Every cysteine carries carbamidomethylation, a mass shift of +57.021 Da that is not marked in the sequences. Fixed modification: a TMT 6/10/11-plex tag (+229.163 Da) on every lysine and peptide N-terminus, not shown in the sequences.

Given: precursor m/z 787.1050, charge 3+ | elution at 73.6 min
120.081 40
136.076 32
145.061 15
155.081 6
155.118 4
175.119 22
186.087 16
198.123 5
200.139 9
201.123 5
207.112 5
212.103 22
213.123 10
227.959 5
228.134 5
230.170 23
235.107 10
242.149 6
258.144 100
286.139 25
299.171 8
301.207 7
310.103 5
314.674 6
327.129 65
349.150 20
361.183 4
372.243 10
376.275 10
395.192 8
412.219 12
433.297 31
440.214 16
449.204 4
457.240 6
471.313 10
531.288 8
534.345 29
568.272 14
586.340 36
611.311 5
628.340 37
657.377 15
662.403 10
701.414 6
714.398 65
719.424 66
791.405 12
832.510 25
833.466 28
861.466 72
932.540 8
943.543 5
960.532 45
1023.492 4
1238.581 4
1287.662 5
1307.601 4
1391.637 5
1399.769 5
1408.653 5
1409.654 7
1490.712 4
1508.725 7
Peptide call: AAVDAGFVPNDLQIGQTGK (0.99)
Mods: only the fixed ones | Chemical formula: C99[13C]8H173N25[15N]2O32 | Calculated mass: 2358.2949 Da | Precursor mass error: -0.7 ppm | Matched intensity: 63% | Bonds covered: 14 of 18 | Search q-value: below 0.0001 | Organism: Drosophila melanogaster | Neutral mass: 2358.293 Da | Stretches of unproven order: P9-Q13
Assignments: immonium F (120.08), GQ internal (186.09), PN internal (212.10), cleaved tag (230.17), LQ internal (242.15), AVD internal (286.14), QIG internal (299.17), b1 (301.21), PND internal (327.13), b2 (372.24), y1 (376.28), y2 (433.30), PNDL internal (440.21), b3 (471.31), y3 (534.35), PNDLQ internal (568.27), b4 (586.34), b5 (657.38), y4 (662.40), y5-H2O (701.41), b6 (714.40), y5 (719.42), y6 (832.51), a7 (833.47), b7 (861.47), a8 (932.54), y7-NH3 (943.54), b8 (960.53)

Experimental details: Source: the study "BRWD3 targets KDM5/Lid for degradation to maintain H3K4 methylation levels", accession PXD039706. Taxon: Drosophila melanogaster. The protease here was trypsin. Fragment spectra were generated by HCD and measured on Orbitrap Fusion.